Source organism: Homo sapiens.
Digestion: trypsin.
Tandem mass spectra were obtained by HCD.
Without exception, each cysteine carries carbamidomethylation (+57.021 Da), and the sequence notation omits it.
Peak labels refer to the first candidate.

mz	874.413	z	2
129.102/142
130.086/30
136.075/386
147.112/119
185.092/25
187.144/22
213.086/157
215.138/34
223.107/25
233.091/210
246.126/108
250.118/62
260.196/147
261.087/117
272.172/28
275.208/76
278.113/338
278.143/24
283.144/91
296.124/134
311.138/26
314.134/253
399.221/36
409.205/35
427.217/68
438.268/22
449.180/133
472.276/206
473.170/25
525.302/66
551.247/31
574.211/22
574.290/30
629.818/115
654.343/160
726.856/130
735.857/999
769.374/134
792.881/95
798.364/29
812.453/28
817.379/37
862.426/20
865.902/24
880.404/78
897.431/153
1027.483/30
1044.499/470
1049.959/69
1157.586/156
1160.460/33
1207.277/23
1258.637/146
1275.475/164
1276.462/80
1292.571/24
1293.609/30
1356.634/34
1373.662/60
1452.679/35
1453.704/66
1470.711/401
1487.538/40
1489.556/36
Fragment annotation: y1 +K 147.112; y2 +K 275.208; y3 +Y 438.268; y4 +S 525.302; y5 +E 654.343; y6 +D 769.374; y7 +Q 897.431; y8 +F 1044.499; y9 +L 1157.586; y10 +T 1258.637; y10^2 629.818; y11 +D 1373.662; y12 +P 1470.711; y12^2 735.857; y13^2 +N 792.881; b2 +YN 278.113; y1-18 129.102; y1-17 130.086; y7-17 880.404; y11-17 1356.634; y12-18^2 726.856; b2-17 261.087; b4-17 473.170; b5-17 574.211; a2 250.118; precursor-17^2 865.902; int. PD-28 185.092; int. TL-28 187.144; int. PD 213.086; int. TL 215.138; int. PDT-18 296.124; int. PDT 314.134; int. PDTL 427.217; int. PDTLF 574.290; Imm-Y 136.075
Candidate: YNPDTLFQDESYKK (confidence 99%)
Modified residues: none
Explained intensity: 74%
Bonds covered: 13 of 13
Source protein: Chromodomain-helicase-DNA-binding protein 8 (CHD8, Q9HCK8)
Residues: 1555-1568